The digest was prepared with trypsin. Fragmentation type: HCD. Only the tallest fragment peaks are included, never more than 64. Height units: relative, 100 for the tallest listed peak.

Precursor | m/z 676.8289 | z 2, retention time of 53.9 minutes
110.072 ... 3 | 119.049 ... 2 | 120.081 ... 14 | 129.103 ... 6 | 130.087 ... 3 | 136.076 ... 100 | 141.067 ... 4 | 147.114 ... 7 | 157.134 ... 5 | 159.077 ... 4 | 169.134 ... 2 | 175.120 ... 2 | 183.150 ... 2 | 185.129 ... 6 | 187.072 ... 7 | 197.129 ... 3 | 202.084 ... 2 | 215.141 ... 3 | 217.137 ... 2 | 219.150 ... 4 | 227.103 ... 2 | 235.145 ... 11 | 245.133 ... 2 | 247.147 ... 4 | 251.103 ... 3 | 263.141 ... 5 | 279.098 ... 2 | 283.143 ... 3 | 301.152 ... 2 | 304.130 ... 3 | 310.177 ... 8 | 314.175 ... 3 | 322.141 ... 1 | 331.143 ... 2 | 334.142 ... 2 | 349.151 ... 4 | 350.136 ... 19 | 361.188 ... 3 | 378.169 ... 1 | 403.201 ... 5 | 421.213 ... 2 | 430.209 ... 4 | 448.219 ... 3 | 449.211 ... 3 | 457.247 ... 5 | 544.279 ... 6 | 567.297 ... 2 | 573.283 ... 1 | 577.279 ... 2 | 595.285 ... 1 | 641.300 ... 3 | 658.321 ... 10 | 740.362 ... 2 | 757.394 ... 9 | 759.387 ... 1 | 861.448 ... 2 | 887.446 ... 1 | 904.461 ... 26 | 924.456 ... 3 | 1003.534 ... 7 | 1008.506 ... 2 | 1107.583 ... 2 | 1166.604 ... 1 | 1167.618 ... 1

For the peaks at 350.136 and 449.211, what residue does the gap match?
Gap of 99.075 observed, consistent with residue mass 99.068 for valine (V).

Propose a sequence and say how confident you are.
ADYVFVNSFYK
Assignment confidence: 0.99

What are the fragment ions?
| m/z | ion |
|---|---|
| 136.076 | imm(Y) |
| 904.461 | y7 |
| 350.136 | b3 |
| 120.081 | imm(F) |
| 235.145 | int YV-CO |
| 658.321 | y5 |
| 757.394 | y6 |
| 310.177 | y2 |
| 187.072 | b2 |
| 1003.534 | y8 |
| 147.114 | y1 |
| 544.279 | y4 |
| 129.103 | y1-H2O |
| 457.247 | y3 |
| 263.141 | int YV |
| 159.077 | a2 |
| 219.150 | int VF-CO |
| 349.151 | int NSF |
| 247.147 | int VF |
| 251.103 | int DY-CO |
| 448.219 | int FVNS |
| 361.188 | int FVN |
| 130.087 | y1-NH3 |
| 449.211 | b4 |
| 283.143 | int VNS-H2O |
| 202.084 | int NS |
| 331.143 | int NSF-H2O |
| 279.098 | int DY |
| 301.152 | int VNS |
| 421.213 | a4 |
| 740.362 | y6-NH3 |
| 887.446 | y7-NH3 |
| 1167.618 | y9+i |
| 378.169 | int DYV |
| 1166.604 | y9 |
| 322.141 | a3 |

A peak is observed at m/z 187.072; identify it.
The ion observed at m/z 187.072 is b2. It represents the first 2 residues (AD), charge 1+.

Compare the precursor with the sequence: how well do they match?
theoretical_mz=676.8297; error=-1.2 ppm.